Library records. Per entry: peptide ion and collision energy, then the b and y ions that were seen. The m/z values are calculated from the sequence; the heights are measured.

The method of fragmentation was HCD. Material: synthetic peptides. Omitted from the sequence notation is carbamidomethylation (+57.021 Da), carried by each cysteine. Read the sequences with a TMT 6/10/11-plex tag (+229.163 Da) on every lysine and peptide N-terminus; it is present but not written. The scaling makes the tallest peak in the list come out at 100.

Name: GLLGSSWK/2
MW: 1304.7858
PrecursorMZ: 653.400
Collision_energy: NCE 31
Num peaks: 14
287.192 45 b1+
376.276 61 y1+
400.276 100 b2+
513.360 75 b3+
562.355 23 y2+
570.381 26 b4+
649.387 25 y3+
657.413 19 b5+
736.419 21 y4+
744.445 22 b6+
793.441 70 y5+
906.525 35 y6+
930.525 11 b7+
1019.609 7 y7+

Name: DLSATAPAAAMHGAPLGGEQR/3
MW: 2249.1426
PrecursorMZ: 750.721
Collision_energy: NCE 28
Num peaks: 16
303.178 25 y2+
511.262 50 y10++
683.853 62 b12++
712.364 75 b13++
717.398 12 b5+
731.865 25 y15++
747.882 100 b14++
756.400 88 y7+
788.435 75 b6+
827.437 25 y8+
884.458 88 y9+
974.493 25 b19++
1021.517 38 y10+
1027.562 12 b9+
1098.599 38 b10+
1229.640 50 b11+

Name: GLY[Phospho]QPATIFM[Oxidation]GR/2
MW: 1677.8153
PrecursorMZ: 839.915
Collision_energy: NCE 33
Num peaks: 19
175.119 29 y1+
232.140 26 y2+
287.192 43 b1+
379.176 7 y3+
400.276 40 b2+
526.244 25 y4+
639.328 11 y5+
643.305 31 b3+
740.376 15 y6+
771.364 100 b4+
811.413 5 y7+
868.417 9 b5+
908.466 39 y8+
939.454 44 b6+
1036.524 8 y9+
1040.502 18 b7+
1153.586 23 b8+
1300.654 17 b9+
1504.711 7 b11+

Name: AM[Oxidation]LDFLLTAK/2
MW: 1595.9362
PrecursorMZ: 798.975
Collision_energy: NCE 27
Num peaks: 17
301.207 51 b1+
376.276 87 y1+
447.313 64 y2+
448.243 27 b2+
548.361 75 y3+
561.327 19 b3+
661.445 55 y4+
676.354 100 b4+
774.529 26 y5+
823.422 22 b5+
921.597 81 y6+
936.506 27 b6+
1036.624 15 y7+
1049.590 23 b7+
1149.708 8 y8+
1221.675 7 b9+
1296.744 10 y9+

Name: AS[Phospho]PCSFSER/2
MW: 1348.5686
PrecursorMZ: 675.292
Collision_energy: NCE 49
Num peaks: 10
175.119 100 y1+
301.207 52 b1+
304.162 9 y2+
391.194 9 y3+
468.206 4 b2+
538.262 7 y4+
625.294 8 y5+
725.289 2 b4+
785.325 3 y6+
882.377 11 y7+

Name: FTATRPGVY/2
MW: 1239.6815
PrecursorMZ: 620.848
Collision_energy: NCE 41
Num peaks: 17
182.081 27 y1+
281.150 17 y2+
338.171 5 y3+
377.239 57 b1+
403.740 38 b5++
435.224 70 y4+
452.266 4 b6++
478.286 55 b2+
480.777 14 b7++
530.311 6 b8++
549.323 100 b3+
591.325 21 y5+
650.371 65 b4+
692.373 16 y6+
763.410 25 y7+
806.472 4 b5+
864.457 62 y8+

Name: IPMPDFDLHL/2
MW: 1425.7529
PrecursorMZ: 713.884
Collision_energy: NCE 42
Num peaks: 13
269.161 75 y2+
343.254 100 b1+
382.245 7 y3+
440.307 13 b2+
497.272 2 y4+
571.348 51 b3+
644.340 2 y5+
783.427 24 b5+
856.420 3 y7+
930.496 1 b6+
1045.523 28 b7+
1084.513 2 y9+
1158.607 2 b8+

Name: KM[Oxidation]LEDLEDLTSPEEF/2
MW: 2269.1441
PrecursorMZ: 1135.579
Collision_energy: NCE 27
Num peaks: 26
166.086 3 y1+
295.129 6 y2+
424.171 2 y3+
521.224 100 y4+
587.428 4 b1+
608.256 31 y5+
667.375 9 b7++
709.304 4 y6+
724.889 56 b8++
734.464 1 b2+
781.431 37 b9++
822.388 4 y7+
831.955 51 b10++
847.548 2 b3+
875.471 58 b11++
976.590 4 b4+
988.519 26 b13++
1053.040 39 b14++
1091.617 11 b5+
1179.542 2 y10+
1204.701 3 b6+
1333.744 6 b7+
1448.771 9 b8+
1561.855 6 b9+
1662.902 6 b10+
1749.934 7 b11+

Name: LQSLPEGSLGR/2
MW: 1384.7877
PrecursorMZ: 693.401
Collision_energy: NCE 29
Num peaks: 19
175.119 26 y1+
232.140 4 y2+
343.254 63 b1+
345.224 5 y3+
432.257 2 y4+
471.313 37 b2+
489.278 73 y5+
558.345 31 b3+
618.321 2 y6+
671.429 100 b4+
715.373 75 y7+
828.457 12 y8+
897.524 41 b6+
915.489 30 y9+
954.546 6 b7+
1041.578 14 b8+
1043.548 43 y10+
1154.662 7 b9+
1211.683 12 b10+

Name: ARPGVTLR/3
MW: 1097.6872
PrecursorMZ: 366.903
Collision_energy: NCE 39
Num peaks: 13
175.119 100 y1+
229.158 27 b2++
288.203 14 y2+
301.207 19 b1+
306.195 9 b4++
321.700 9 y6++
355.729 13 b5++
389.251 55 y3+
399.751 4 y7++
406.253 30 b6++
488.319 17 y4+
545.341 41 y5+
642.393 52 y6+

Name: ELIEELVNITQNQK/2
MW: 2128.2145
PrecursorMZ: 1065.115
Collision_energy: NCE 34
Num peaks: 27
359.213 80 b1+
376.276 53 y1+
472.297 98 b2+
504.334 34 y2+
585.381 83 b3+
618.377 50 y3+
714.424 63 b4+
746.436 34 y4+
829.470 4 y12++
843.466 100 b5+
847.484 85 y5+
956.550 88 b6+
960.568 29 y6+
1055.619 76 b7+
1074.610 82 y7+
1169.661 39 b8+
1173.679 39 y8+
1282.746 28 b9+
1286.763 25 y9+
1383.793 7 b10+
1415.806 16 y10+
1511.852 3 b11+
1544.848 22 y11+
1625.895 2 b12+
1657.932 8 y12+
1753.953 3 b13+
1771.016 6 y13+

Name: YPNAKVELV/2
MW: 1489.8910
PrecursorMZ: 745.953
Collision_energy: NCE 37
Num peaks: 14
231.170 13 y2+
393.234 100 b1+
490.286 2 b2+
516.816 25 b5++
549.840 3 y8++
566.350 17 b6++
604.329 7 b3+
630.871 63 b7++
675.366 7 b4+
687.413 16 b8++
816.539 9 y5+
887.576 7 y6+
1001.619 6 y7+
1098.672 58 y8+

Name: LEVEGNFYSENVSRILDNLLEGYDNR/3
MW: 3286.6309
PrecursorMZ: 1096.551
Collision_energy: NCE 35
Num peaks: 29
175.119 15 y1+
289.162 100 y2+
343.254 20 b1+
404.189 2 y3+
472.297 30 b2+
571.365 12 b3+
624.274 27 y5+
700.408 18 b4+
753.316 5 y6+
757.429 5 b5+
866.400 5 y7+
871.472 15 b6+
927.465 5 b14++
945.987 5 y16++
979.484 2 y8+
1018.541 12 b7+
1040.549 2 b16++
1093.527 48 y9+
1155.084 5 b18++
1181.604 8 b8+
1208.554 5 y10+
1211.626 2 b19++
1321.638 5 y11+
1332.690 2 b21++
1397.679 5 b10+
1434.722 5 y12+
1500.245 2 b24++
1511.722 2 b11+
1557.267 2 b25++